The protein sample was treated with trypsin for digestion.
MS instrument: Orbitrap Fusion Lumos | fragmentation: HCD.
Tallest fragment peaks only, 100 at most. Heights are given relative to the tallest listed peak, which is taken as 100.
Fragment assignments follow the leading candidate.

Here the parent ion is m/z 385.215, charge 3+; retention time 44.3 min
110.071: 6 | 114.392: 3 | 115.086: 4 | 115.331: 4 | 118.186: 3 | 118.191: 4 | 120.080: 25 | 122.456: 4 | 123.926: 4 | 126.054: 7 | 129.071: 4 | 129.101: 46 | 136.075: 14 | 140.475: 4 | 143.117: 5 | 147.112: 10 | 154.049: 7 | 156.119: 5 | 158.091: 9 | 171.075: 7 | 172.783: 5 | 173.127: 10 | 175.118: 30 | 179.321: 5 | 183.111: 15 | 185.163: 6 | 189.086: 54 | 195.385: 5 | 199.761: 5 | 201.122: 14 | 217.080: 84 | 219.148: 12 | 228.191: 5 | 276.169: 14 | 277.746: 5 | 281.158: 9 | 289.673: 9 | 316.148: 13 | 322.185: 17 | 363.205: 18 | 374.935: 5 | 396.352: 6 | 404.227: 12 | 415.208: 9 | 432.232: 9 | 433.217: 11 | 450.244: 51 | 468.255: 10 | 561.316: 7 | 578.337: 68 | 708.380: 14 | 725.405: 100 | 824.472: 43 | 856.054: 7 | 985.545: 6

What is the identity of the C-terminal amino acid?
It is arginine (R).

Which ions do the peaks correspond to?
175.118 y1, 322.185 y2, 450.244 y3, 578.337 y4, 289.673 y4++, 725.405 y5, 363.205 y5++, 824.472 y6, 201.122 b2, 158.091 y1-NH3, 432.232 y3-H2O, 433.217 y3-NH3, 561.316 y4-NH3, 281.158 y4-NH3++, 708.380 y5-NH3, 404.227 y6-NH3++, 468.255 y7-H2O++, 183.111 b2-H2O, 173.127 a2, 189.086 internal-SE-CO, 217.080 internal-SE, 276.169 internal-FK, 316.148 internal-SEV, 120.080 immonium F

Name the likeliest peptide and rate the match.
LSEVFKQFR
Probability: 0.99
Alternative assignments: none close

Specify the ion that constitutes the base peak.
Assignment for m/z 725.405: y5, i.e. the last 5 residues (FKQFR), charge 1+.

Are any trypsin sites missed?
Uncut after K6; total 1.

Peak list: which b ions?
b2.